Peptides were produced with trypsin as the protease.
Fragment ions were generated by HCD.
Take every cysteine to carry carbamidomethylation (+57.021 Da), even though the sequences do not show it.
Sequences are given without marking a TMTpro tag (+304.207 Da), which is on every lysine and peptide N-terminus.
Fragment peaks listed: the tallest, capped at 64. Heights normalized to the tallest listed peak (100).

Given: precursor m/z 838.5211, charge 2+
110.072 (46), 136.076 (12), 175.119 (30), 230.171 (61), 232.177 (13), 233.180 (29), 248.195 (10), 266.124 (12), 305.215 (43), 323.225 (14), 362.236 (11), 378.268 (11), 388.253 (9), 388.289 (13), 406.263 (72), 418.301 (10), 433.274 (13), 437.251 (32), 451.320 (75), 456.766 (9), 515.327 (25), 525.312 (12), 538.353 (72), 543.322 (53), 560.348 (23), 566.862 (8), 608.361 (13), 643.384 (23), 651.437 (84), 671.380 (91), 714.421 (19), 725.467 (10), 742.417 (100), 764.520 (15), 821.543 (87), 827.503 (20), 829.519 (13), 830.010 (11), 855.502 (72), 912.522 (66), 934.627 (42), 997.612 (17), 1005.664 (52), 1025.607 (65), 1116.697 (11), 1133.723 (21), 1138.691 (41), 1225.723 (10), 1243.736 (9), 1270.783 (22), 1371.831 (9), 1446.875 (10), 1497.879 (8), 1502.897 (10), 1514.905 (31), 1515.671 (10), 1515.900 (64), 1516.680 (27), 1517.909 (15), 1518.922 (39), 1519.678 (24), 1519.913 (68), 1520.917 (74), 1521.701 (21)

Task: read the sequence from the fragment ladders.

The precursor ion at m/z 838.5211 carries charge 2+, so its neutral mass is 1675.028 Da.

y ions, from the C-terminus, starting at water plus a proton (19.018):
y1 451.320: +432.302 = K(+304.21)
y2 538.353: +87.033 = S
y3 651.437: +113.084 = L/I
y4 764.520: +113.083 = L/I
y5 821.543: +57.023 = G
y6 934.627: +113.084 = L/I
y7 1005.664: +71.037 = A
y8 1133.723: +128.059 = Q
y9 1270.783: +137.060 = H
Gap between the last y ion and the whole peptide (MH+): 405.25 = T with the terminal +304.21

Beginning at a proton (1.007), read the b ions from the N-terminus:
b1 406.263: +405.256 = T with the terminal +304.21
b2 543.322: +137.059 = H
b3 671.380: +128.058 = Q
b4 742.417: +71.037 = A
b5 855.502: +113.085 = L/I
b6 912.522: +57.020 = G
b7 1025.607: +113.085 = L/I
b8 1138.691: +113.084 = L/I
b9 1225.723: +87.032 = S
From the last b ion to the whole peptide (MH+ - H2O): 432.30 = K(+304.21)

Peptide matched to the spectrum: THQALGILSK, computed mass 1675.028 Da. The ladders do not distinguish L from I.

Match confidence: 99%
Peak labels: immonium H 110.072 | int(HQ) 266.124 | whole tag 305.215 | a1 378.268 | b1 406.263 | y1 451.320 | b6++ 456.766 | a2 515.327 | b2-H2O 525.312 | y2 538.353 | b2 543.322 | a3 643.384 | y3 651.437 | b3 671.380 | a4 714.421 | b4 742.417 | y4 764.520 | y5 821.543 | a5 827.503 | parent-H2O++ 829.519 | parent-NH3++ 830.010 | b5 855.502 | b6 912.522 | y6 934.627 | a7 997.612 | y7 1005.664 | b7 1025.607 | y8-NH3 1116.697 | y8 1133.723 | b8 1138.691 | b9 1225.723 | y9 1270.783